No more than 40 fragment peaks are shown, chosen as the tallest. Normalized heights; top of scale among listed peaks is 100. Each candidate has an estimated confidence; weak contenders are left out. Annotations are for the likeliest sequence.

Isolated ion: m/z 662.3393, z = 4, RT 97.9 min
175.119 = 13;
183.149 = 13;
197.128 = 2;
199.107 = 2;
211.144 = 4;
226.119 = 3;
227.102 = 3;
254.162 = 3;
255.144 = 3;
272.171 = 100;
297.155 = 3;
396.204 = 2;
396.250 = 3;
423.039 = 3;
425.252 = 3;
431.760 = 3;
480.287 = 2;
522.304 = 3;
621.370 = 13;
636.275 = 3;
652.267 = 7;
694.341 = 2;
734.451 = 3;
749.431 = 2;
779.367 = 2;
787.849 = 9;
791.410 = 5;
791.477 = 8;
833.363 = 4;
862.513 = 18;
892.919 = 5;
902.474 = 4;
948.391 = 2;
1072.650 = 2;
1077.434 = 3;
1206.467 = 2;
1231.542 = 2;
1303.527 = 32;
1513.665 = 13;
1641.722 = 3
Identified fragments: y_1 +R = 175.119, y_2 +P = 272.171, y_13^2 = 787.849, y_15^2 +PI = 892.919, b_4 = 425.252, b_5 +P = 522.304, b_6 +V = 621.370, b_7 +I = 734.451, b_8 +G = 791.477, b_9 +A = 862.513, b_9^2 = 431.760, b_10^2 +P = 480.287, b_11 +I = 1072.650, y_2-H2O = 254.162, y_2-NH3 = 255.144, internal PI-CO = 183.149, internal PV = 197.128, internal PE-CO = 199.107, internal PI = 211.144, internal PQ = 226.119, internal PE = 227.102, internal PQA = 297.155
Top hit: KPQAPVIGAPIPEEDMEMLGRDPR
P(correct): 90%
PTMs: none; Calculated monoisotopic mass: 2645.3305 Da; Bond coverage: 10 of 23; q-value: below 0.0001; Source protein: Phospholipid/glycerol acyltransferase domain-containing protein (SPO0716, Q5LVI5); Neutral mass: 2645.328 Da; Stretches of unproven order: K1-A4, P12-D22

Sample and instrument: Species in the dataset: Alteromonas macleodii and Ruegeria pomeroyi DSS-3. Experimental condition: strain: DSS-3; material: cells; medium: acetate. Cleaved with trypsin. Mass spectrometer: Orbitrap Fusion.